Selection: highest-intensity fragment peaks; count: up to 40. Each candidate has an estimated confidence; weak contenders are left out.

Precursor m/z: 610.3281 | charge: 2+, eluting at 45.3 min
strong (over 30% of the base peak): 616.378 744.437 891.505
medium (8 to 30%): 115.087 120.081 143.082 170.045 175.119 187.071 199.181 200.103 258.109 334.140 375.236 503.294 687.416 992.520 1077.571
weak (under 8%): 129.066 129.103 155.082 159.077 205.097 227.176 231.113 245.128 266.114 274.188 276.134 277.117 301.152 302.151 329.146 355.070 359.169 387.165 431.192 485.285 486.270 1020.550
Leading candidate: AAGEFGALQTVR
Match confidence: 99%
Runners-up: nothing close
Chemical formula: C53H86N16O17
Calculated monoisotopic mass: 1218.6357 Da
Mass error: +4.9 ppm
Share of listed intensity explained: 84%
Bond coverage: 10 of 11
Protein match: Arylsulfatase G (ARSG, Q96EG1)
Location: 413-424
Organism: Homo sapiens
Order taken from the database: none
Explained peaks: 175.119 is y1, 274.188 is y2, 375.236 is y3, 503.294 is y4, 616.378 is y5, 687.416 is y6, 744.437 is y7, 891.505 is y8, 1020.550 is y9, 1077.571 is y10, 143.082 is b2, 200.103 is b3, 329.146 is b4, 485.285 is y4-18, 486.270 is y4-17, 115.087 is a2, 301.152 is a4, 129.066 is AG internal, 159.077 is GE-28 internal, 187.071 is GE internal, 205.097 is FG internal, 258.109 is AGE internal, 276.134 is FGA internal, 277.117 is EF internal, 334.140 is GEF internal, 120.081 is immonium F

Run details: The sample originates from Homo sapiens. Precursor fragmentation: HCD.